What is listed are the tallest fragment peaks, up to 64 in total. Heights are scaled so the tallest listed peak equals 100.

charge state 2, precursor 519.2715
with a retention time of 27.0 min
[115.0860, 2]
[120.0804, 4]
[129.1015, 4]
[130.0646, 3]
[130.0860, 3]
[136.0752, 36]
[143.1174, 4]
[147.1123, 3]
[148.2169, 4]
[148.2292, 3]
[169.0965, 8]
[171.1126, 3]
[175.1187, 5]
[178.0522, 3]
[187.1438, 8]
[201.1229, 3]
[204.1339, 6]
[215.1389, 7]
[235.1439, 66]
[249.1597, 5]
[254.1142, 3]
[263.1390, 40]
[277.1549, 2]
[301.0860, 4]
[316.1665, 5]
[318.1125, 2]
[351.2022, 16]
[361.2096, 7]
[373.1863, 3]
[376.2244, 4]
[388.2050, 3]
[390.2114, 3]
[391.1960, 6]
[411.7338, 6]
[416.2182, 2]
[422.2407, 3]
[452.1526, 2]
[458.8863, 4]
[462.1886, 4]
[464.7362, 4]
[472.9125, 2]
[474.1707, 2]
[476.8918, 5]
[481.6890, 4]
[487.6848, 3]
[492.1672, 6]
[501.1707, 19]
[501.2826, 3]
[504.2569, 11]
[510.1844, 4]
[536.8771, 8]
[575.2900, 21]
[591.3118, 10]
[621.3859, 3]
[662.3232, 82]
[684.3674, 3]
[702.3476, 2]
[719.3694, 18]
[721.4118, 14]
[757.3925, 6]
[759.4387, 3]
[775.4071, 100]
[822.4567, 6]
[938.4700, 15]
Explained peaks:
m/z 136.0752: imm. Y
m/z 175.1187: y1
m/z 201.1229: int(LS)
m/z 235.1439: a2
m/z 249.1597: int(YL-CO)
m/z 263.1390: b2
m/z 277.1549: int(YL)
m/z 373.1863: y4-NH3
m/z 376.2244: b3
m/z 388.2050: y8 2+
m/z 390.2114: y4
m/z 504.2569: y5
m/z 575.2900: y6
m/z 662.3232: y7
m/z 757.3925: y8-H2O
m/z 775.4071: y8
m/z 938.4700: y9
Peptide call: VYLSANSGAR
Est. probability: 0.99
Formula: C44H72N14O15; Intensity explained: 62%; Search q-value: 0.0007; Precursor neutral mass: 1036.528 Da; Residues whose order the peaks leave open: S7-A9

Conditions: The study covers Yarrowia lipolytica and Rhodotorula toruloides. Cleavage enzyme: trypsin. The peptide ions were fragmented by HCD.